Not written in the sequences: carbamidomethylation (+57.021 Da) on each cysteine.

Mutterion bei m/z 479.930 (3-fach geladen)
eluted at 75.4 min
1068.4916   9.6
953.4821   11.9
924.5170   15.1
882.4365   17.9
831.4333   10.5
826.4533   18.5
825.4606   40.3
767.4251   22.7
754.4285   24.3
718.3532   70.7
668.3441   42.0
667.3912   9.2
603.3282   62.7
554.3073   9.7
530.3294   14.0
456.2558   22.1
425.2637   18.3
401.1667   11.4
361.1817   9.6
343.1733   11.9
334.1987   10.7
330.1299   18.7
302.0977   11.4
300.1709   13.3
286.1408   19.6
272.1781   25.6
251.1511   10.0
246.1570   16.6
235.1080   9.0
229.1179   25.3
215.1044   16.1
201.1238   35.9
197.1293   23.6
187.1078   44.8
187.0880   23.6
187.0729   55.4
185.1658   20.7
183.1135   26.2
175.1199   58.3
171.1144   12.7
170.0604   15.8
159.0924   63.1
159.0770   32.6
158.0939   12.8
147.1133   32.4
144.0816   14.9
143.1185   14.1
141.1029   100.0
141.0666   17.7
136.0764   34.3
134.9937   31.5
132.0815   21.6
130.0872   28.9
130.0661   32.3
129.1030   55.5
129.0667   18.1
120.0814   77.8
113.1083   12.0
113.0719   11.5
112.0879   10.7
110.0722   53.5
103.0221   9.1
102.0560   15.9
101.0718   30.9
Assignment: IDVDAVASHLIER
Confidence: near certain
PTMs: none; Theoretical neutral mass: 1436.7623 Da; Explained intensity: 19%; Cleavages seen: 7 of 12; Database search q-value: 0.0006; Neutral mass: 1436.768 Da; Residues the ladder does not order: I1-D2, V3-A5, L10-E12
Fragment ions: y1 at 175.1199, imm(H) at 110.0722, y7 at 825.4606, a2 at 201.1238, b2 at 229.1179, y6 at 754.4285, imm(E) at 102.0560, y8 at 924.5170, y4 at 530.3294, y1-NH3 at 158.0939, y5^2+ at 334.1987, imm(R-NH3) at 112.0879, y5 at 667.3912

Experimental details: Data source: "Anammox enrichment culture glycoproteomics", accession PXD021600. Species listed for the study: Candidatus Kuenenia stuttgartensis and Candidatus Brocadia sapporoensis. Sample conditions: material: enrichment culture biomass. Enzyme: trypsin. Peptides were fragmented with HCD and the spectra were recorded on Q Exactive.